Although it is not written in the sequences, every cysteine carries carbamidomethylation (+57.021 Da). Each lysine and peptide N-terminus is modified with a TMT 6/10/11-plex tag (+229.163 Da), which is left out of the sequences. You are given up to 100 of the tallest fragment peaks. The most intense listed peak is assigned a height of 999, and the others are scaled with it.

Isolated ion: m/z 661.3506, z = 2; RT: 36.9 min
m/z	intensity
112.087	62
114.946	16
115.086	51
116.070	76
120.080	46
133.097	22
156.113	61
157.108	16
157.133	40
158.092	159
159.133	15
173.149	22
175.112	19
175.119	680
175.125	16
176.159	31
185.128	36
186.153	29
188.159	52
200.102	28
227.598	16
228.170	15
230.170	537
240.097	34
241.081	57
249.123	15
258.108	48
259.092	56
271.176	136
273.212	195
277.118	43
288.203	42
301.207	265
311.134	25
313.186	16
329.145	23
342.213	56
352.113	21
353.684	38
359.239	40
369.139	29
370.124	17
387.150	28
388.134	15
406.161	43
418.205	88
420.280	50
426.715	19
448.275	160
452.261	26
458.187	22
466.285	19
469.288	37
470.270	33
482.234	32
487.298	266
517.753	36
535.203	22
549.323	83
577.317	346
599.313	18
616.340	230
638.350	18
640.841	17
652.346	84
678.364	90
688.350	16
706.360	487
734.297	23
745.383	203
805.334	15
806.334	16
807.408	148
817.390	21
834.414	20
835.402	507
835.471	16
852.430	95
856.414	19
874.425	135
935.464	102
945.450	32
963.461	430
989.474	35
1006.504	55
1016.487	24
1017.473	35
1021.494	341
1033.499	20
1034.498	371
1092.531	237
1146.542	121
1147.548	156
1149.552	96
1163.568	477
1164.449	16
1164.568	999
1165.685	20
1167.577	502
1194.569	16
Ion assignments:
| m/z | ion |
|---|---|
| 175.119 | y1+ +R |
| 288.203 | y2+ +L |
| 359.239 | y3+ +A |
| 487.298 | y4+ +Q |
| 616.340 | y5+ +E |
| 745.383 | y6+ +E |
| 874.425 | y7+ +E |
| 1021.494 | y8+ +F |
| 301.207 | b1+ +A |
| 448.275 | b2+ +F |
| 577.317 | b3+ +E |
| 706.360 | b4+ +E |
| 835.402 | b5+ +E |
| 963.461 | b6+ +Q |
| 1034.498 | b7+ +A |
| 157.108 | y1-H2O+ |
| 158.092 | y1-NH3+ |
| 271.176 | y2-NH3+ |
| 342.213 | y3-NH3+ |
| 469.288 | y4-H2O+ |
| 470.270 | y4-NH3+ |
| 599.313 | y5-NH3+ |
| 856.414 | y7-H2O+ |
| 688.350 | b4-H2O+ |
| 817.390 | b5-H2O+ |
| 945.450 | b6-H2O+ |
| 1016.487 | b7-H2O+ |
| 1017.473 | b7-NH3+ |
| 273.212 | a1+ |
| 420.280 | a2+ |
| 549.323 | a3+ |
| 678.364 | a4+ |
| 807.408 | a5+ |
| 935.464 | a6+ |
| 1006.504 | a7+ |
| 652.346 | prec-H2O++ |
| 157.133 | internal AL-CO |
| 185.128 | internal AL |
| 200.102 | internal QA |
| 240.097 | internal EQ-H2O |
| 241.081 | internal EE-H2O |
| 249.123 | internal FE-CO |
| 258.108 | internal EQ |
| 259.092 | internal EE |
| 277.118 | internal FE |
| 311.134 | internal EQA-H2O |
| 313.186 | internal QAL |
| 329.145 | internal EQA |
| 369.139 | internal EEQ-H2O |
| 370.124 | internal EEE-H2O |
| 387.150 | internal EEQ |
| 388.134 | internal EEE |
| 406.161 | internal FEE |
| 458.187 | internal EEQA |
| 535.203 | internal FEEE |
| 112.087 | immonium R-NH3 |
| 120.080 | immonium F |
| 230.170 | cleaved tag |
Candidate: AFEEEQALR (prob. 99%)
Modifications: only the fixed ones
Formula: C55[13C]4H93N14[15N]O19
Bond coverage: 8 of 8
From protein: 4-hydroxyphenylpyruvate dioxygenase (Hpd, P49429)
Location: 370-378
Taxon: Mus musculus
Measured neutral mass: 1320.687 Da

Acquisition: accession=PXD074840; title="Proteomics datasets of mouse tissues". This one is from Mus musculus. Digest: trypsin. Acquired on Orbitrap Exploris 240 with HCD.